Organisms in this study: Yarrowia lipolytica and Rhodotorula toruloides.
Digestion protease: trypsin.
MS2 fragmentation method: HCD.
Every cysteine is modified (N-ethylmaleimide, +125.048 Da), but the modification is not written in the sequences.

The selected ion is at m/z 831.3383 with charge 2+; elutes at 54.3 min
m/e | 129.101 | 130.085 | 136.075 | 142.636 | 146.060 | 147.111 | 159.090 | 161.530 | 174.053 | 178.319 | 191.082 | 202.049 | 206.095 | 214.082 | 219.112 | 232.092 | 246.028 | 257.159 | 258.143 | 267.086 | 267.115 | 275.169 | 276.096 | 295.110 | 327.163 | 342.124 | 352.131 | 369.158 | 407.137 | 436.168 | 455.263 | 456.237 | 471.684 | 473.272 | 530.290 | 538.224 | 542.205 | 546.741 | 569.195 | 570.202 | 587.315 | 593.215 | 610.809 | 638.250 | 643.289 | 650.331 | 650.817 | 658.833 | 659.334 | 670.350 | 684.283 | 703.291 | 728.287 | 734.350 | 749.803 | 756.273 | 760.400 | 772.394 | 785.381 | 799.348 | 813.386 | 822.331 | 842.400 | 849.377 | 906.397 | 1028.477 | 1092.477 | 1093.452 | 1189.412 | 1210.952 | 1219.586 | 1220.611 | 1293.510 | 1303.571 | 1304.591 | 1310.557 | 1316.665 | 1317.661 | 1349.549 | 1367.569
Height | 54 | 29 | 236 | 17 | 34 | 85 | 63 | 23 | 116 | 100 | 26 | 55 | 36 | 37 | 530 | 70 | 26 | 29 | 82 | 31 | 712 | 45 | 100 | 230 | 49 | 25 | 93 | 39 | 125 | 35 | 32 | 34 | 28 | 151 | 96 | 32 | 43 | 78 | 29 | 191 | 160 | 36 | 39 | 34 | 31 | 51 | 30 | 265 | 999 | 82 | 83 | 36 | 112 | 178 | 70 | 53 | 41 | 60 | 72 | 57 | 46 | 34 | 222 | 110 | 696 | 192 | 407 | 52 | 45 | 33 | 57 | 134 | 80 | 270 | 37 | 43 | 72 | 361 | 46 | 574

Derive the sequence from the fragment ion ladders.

Neutral mass 1660.662 Da (precursor m/z 831.3383, 2+).

From the C-terminus, the y series, with water plus one proton (19.018) as its origin:
y1 147.111: +128.093 = K
y2 275.169: +128.058 = Q
y4 473.272: +198.103 = maybe P + T; order not shown
y5 530.290: +57.018 = G
y6 587.315: +57.025 = G
y7 734.350: +147.035 = M(+15.99)
y8 849.377: +115.027 = D
y9 906.397: +57.020 = G
y10 1092.477: +186.080 = W
y? 1310.557: +218.080 = maybe A + M(+15.99), or M + S; order not shown
y? 1367.569: +57.012 = G
Going from the last y ion to the whole peptide (MH+): 294.10 = maybe F + M(+15.99), or M + Y; order not shown

b ladder, starting at 1.007 for a proton, read from the N-terminus:
b2 295.110: +294.103 = maybe F + M(+15.99), or M + Y; order not shown
b3 352.131: +57.021 = G
b? 570.202: +218.071 = maybe A + M(+15.99), or M + S; order not shown
b? 756.273: +186.071 = W
b? 1189.412: +433.139 = a gap (residues unknown)

Result: <294.103>G<218.071>WGDM(ox)GG<198.103>QK, incomplete where a mass is shown.

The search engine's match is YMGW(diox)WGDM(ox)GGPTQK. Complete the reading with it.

294.103: YM, 294.104 by calculation
218.071: W(diox), 218.069 by calculation
198.103: PT, 198.100 by calculation
Calculated mass 1660.665 Da; observed 1660.662 Da.

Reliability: 90%
Explained peaks:
147.111,y1
275.169,y2
473.272,y4
530.290,y5
587.315,y6
734.350,y7
849.377,y8
906.397,y9
1092.477,y10
546.741,y10^2
1310.557,y11
1367.569,y12
684.283,y12^2
749.803,y13^2
295.110,b2
352.131,b3
570.202,b4
756.273,b5
1189.412,b10
129.101,y1-H2O
130.085,y1-NH3
257.159,y2-H2O
258.143,y2-NH3
455.263,y4-H2O
456.237,y4-NH3
670.350,y7-CH4SO
785.381,y8-CH4SO
842.400,y9-CH4SO
1028.477,y10-CH4SO
538.224,y10-NH3^2
1293.510,y11-NH3
1303.571,y12-CH4SO
1349.549,y12-H2O
267.115,a2
542.205,a4
728.287,a5
822.331,prec-H2O^2
276.096,internal GW(diox)
327.163,internal PTQ
407.137,internal MGW(diox)
593.215,internal MGW(diox)W
136.075,imm(Y)
159.090,imm(W)